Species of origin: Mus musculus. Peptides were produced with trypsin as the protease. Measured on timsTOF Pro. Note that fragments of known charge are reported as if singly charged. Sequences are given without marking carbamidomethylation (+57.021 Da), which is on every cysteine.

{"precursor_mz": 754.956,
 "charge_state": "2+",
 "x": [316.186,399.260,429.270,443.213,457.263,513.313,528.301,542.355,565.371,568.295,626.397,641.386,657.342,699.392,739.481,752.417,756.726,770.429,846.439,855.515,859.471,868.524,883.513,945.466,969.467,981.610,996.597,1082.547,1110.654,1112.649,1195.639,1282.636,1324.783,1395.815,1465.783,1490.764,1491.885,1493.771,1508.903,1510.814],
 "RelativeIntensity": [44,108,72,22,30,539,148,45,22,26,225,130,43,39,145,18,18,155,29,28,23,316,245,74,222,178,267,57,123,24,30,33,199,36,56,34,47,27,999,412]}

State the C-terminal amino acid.
The residue is arginine (R).

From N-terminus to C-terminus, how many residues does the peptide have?
Residues: 12.

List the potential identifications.
IAK[+86.0368]EIEIIPLQR, 90%

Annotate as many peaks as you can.
- 399.260: b3
- 457.263: int. K[+86.0368]EI
- 513.313: y4
- 528.301: b4
- 626.397: y5
- 641.386: b5
- 739.481: y6
- 752.417: b6-H2O
- 770.429: b6
- 855.515: a7
- 868.524: y7
- 883.513: b7
- 981.610: y8
- 996.597: b8
- 1110.654: y9
- 1324.783: y10
- 1395.815: y11
- 1508.903: precursor

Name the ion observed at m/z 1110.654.
The ion y9 gives the peak at m/z 1110.654; it corresponds to the last 9 residues (EIEIIPLQR), charge 1+.

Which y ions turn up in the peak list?
y4, y5, y6, y7, y8, y9, y10 and y11.

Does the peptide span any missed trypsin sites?
No, none.

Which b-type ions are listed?
b3, b4, b5, b6, b7 and b8.